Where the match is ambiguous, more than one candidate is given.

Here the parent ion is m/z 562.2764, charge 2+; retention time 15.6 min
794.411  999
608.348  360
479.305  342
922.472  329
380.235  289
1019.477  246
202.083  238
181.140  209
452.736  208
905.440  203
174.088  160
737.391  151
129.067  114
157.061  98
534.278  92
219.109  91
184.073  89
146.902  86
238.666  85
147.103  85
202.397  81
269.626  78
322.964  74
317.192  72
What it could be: {"NSQGEEVAQR(+6)": "99%"}
Formula: C37[13C]6H72N16O19 | Calculated mass: 1122.5361 Da | Error: +1.9 ppm | Share of listed intensity explained: 75% | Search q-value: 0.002 | Order not fixed by the main ion series: N1-S2, A8-Q9
Peak assignments: y1 at 181.14, y3 at 380.24, y4 at 479.31, y5 at 608.35, y6 at 737.39, y7 at 794.41, y8 at 922.47, b2 at 202.08, y8-NH3 at 905.44, y8-H2O++ at 452.74, b2-H2O at 184.07, a2 at 174.09

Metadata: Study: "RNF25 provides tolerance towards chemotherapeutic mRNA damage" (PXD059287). Taxon: Homo sapiens. The sample: strain: HAP1; material: cells; dose: 5 µM; time: 4 hours; extract: diGly (ubiquitin remnant) peptide enrichment. The peptides result from digestion with trypsin. Acquisition details: instrument Q Exactive Plus, fragmentation HCD.